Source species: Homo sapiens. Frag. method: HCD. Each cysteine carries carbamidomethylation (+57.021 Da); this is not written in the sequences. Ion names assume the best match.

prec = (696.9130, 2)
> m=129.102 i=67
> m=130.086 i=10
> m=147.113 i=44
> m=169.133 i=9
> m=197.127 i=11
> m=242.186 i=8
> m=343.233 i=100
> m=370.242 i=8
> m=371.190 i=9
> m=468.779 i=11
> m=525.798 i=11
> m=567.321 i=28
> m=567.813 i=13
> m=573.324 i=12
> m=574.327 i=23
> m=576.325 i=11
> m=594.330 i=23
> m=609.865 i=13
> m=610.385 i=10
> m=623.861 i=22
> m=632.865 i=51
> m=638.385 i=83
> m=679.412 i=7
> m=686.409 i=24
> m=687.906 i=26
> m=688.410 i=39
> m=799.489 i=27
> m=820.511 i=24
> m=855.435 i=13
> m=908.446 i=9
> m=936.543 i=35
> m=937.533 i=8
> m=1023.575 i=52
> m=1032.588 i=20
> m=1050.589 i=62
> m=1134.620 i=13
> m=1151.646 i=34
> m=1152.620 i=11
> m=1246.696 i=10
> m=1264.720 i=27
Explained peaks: 129.102 [y1-18], 130.086 [y1-17], 147.113 [y1], 169.133 [internal PV-28], 197.127 [internal PV], 242.186 [b2], 343.233 [y3], 370.242 [b3], 468.779 [y8^2], 525.798 [b9^2], 567.321 [y10-18^2], 567.813 [y10-17^2], 573.324 [y5], 574.327 [b10^2], 576.325 [y10^2], 594.330 [b5], 623.861 [b11^2], 632.865 [y11^2], 686.409 [y6], 687.906 [prec-18^2], 688.410 [prec-17^2], 799.489 [y7], 820.511 [b7], 936.543 [y8], 1023.575 [y9], 1032.588 [b9-18], 1050.589 [b9], 1134.620 [y10-17], 1151.646 [y10], 1246.696 [b11], 1264.720 [y11]
Peptide call: KLQSHLLTEPVK
Estimated probability: 99%
Formula: C63H109N17O18
Intensity explained: 84%
Protein: Tripartite motif-containing protein 16 (TRIM16, O95361)
Position in protein: 113-124
Order not fixed by the main ion series: T8-E9